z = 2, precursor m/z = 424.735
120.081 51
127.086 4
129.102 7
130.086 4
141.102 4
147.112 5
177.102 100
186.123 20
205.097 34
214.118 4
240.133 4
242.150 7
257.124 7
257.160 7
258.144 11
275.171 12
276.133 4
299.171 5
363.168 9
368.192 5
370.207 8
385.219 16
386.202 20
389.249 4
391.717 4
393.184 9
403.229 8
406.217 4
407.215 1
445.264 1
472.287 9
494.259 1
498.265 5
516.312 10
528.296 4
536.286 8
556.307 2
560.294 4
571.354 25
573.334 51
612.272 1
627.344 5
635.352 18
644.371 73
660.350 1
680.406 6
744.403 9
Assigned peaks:
imm F	120.081
y1-H2O	129.102
y1-NH3	130.086
y1	147.112
a2	177.102
b2	205.097
internal IQ	242.150
internal QQ	257.124
y2-H2O	257.160
y2-NH3	258.144
y2	275.171
b3	276.133
internal GIQ	299.171
internal IQQ	370.207
y3-H2O	385.219
y3-NH3	386.202
y3	403.229
y4	516.312
y5-NH3	556.307
y5	573.334
y6-NH3	627.344
y6	644.371
Best hit: GFAGIQQK, very high, 99%
Molecular formula: C38H61N11O11
Explained intensity: 73%
Backbone bonds with an ion: 6 of 7
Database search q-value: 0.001
From protein: Uncharacterized protein (SS50377_18660, V6LDR5)
Taxon: Spironucleus salmonicida
Measured neutral mass: 847.455 Da

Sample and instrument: Origin (species): Spironucleus salmonicida. Sample details: extract: native anti-HA co-immunoprecipitation eluate. Protease used: trypsin. What were the spectra measured on? Orbitrap Fusion Lumos.